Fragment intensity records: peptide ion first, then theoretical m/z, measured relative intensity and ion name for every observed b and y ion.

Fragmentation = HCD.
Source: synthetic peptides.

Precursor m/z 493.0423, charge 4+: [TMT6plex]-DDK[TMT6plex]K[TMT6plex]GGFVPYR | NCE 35
#1 175.119 : 70 "y_1+"
#2 345.197 : 10 "b_1+"
#3 430.266 : 10 "b_6+++"
#4 435.235 : 20 "y_3+"
#5 460.224 : 30 "b_2+"
#6 479.289 : 80 "b_7+++"
#7 503.982 : 40 "y_9+++"
#8 512.311 : 100 "b_8+++"
#9 542.324 : 20 "y_10+++"
#10 599.017 : 40 "b_10+++"
#11 718.429 : 10 "b_7++"
#12 767.963 : 10 "b_8++"

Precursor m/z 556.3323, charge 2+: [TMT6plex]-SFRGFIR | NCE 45
#1 175.119 : 100 "y_1+"
#2 288.203 : 7 "y_2+"
#3 317.202 : 20 "b_1+"
#4 324.701 : 1 "y_5++"
#5 339.200 : 4 "b_4++"
#6 398.235 : 2 "y_6++"
#7 412.734 : 5 "b_5++"
#8 435.271 : 4 "y_3+"
#9 464.271 : 14 "b_2+"
#10 469.276 : 4 "b_6++"
#11 492.293 : 19 "y_4+"
#12 620.372 : 4 "b_3+"
#13 677.393 : 3 "b_4+"
#14 795.462 : 2 "y_6+"
#15 824.462 : 6 "b_5+"

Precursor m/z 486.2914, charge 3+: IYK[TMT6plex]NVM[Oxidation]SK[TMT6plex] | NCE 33
#1 277.155 : 13 "b_2+"
#2 305.675 : 10 "y_3++"
#3 317.710 : 9 "b_3++"
#4 355.209 : 13 "y_4++"
#5 374.731 : 15 "b_4++"
#6 376.276 : 29 "y_1+"
#7 424.266 : 11 "b_5++"
#8 463.308 : 98 "y_2+"
#9 590.860 : 48 "y_6++"
#10 610.343 : 100 "y_3+"
#11 634.413 : 24 "b_3+"
#12 672.391 : 11 "y_7++"
#13 709.412 : 8 "y_4+"
#14 748.456 : 27 "b_4+"

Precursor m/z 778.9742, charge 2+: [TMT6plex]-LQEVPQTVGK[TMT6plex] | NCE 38
#1 343.254 : 40 "b_1+"
#2 376.276 : 15 "y_1+"
#3 429.766 : 1 "y_6++"
#4 433.297 : 44 "y_2+"
#5 471.313 : 33 "b_2+"
#6 532.366 : 15 "y_3+"
#7 600.355 : 100 "b_3+"
#8 633.413 : 17 "y_4+"
#9 699.424 : 47 "b_4+"
#10 761.472 : 4 "y_5+"
#11 796.477 : 2 "b_5+"
#12 858.525 : 68 "y_6+"
#13 924.535 : 3 "b_6+"
#14 957.593 : 7 "y_7+"
#15 1025.583 : 3 "b_7+"
#16 1086.636 : 4 "y_8+"
#17 1124.651 : 2 "b_8+"
#18 1214.694 : 3 "y_9+"

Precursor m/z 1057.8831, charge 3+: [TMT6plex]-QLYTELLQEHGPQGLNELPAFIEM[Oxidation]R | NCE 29
#1 120.081 : 3 "Imm-F"
#2 175.119 : 20 "y_1+"
#3 322.154 : 25 "y_2+"
#4 358.229 : 40 "b_1+"
#5 451.197 : 12 "y_3+"
#6 471.313 : 28 "b_2+"
#7 564.281 : 9 "y_4+"
#8 634.376 : 22 "b_3+"
#9 711.349 : 8 "y_5+"
#10 735.424 : 17 "b_4+"
#11 742.901 : 59 "b_10++"
#12 771.412 : 83 "b_11++"
#13 782.387 : 4 "y_6+"
#14 815.917 : 11 "y_14++"
#15 819.938 : 5 "b_12++"
#16 844.427 : 16 "y_15++"
#17 864.466 : 77 "b_5+"
#18 879.439 : 85 "y_7+"
#19 883.967 : 43 "b_13++"
#20 912.478 : 34 "b_14++"
#21 912.957 : 61 "y_16++"
#22 969.020 : 44 "b_15++"
#23 977.551 : 95 "b_6+"
#24 992.523 : 24 "y_8+"
#25 1026.042 : 31 "b_16++"
#26 1121.566 : 14 "y_9+"
#27 1147.105 : 82 "b_18++"
#28 1154.591 : 7 "y_20++"
#29 1195.631 : 5 "b_19++"
#30 1218.693 : 56 "b_8+"
#31 1231.150 : 16 "b_20++"
#32 1235.609 : 26 "y_10+"
#33 1304.684 : 12 "b_21++"
#34 1347.736 : 100 "b_9+"
#35 1361.226 : 8 "b_22++"
#36 1405.714 : 19 "y_12+"
#37 1407.710 : 8 "y_24++"
#38 1425.747 : 10 "b_23++"
#39 1484.795 : 34 "b_10+"
#40 1541.816 : 14 "b_11+"
#41 1630.826 : 23 "y_14+"
#42 1687.847 : 31 "y_15+"

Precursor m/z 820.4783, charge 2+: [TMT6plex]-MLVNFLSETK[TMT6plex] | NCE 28
#1 361.211 : 88 "b_1+"
#2 376.276 : 43 "y_1+"
#3 474.295 : 94 "b_2+"
#4 477.323 : 75 "y_2+"
#5 573.363 : 100 "b_3+"
#6 606.366 : 24 "y_3+"
#7 687.406 : 46 "b_4+"
#8 693.398 : 79 "y_4+"
#9 834.474 : 57 "b_5+"
#10 947.559 : 40 "b_6+"
#11 953.551 : 30 "y_6+"
#12 1067.593 : 67 "y_7+"
#13 1163.633 : 22 "b_8+"
#14 1166.662 : 35 "y_8+"
#15 1264.681 : 12 "b_9+"
#16 1279.746 : 31 "y_9+"

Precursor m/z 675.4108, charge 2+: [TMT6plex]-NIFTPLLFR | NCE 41
#1 175.119 : 79 "y_1+"
#2 322.187 : 15 "y_2+"
#3 344.213 : 100 "b_1+"
#4 435.271 : 9 "y_3+"
#5 457.297 : 57 "b_2+"
#6 548.355 : 2 "y_4+"
#7 604.366 : 60 "b_3+"
#8 645.408 : 37 "y_5+"
#9 705.413 : 100 "b_4+"
#10 746.456 : 16 "y_6+"
#11 802.466 : 3 "b_5+"
#12 893.524 : 33 "y_7+"
#13 915.550 : 43 "b_6+"
#14 1006.608 : 21 "y_8+"
#15 1028.634 : 10 "b_7+"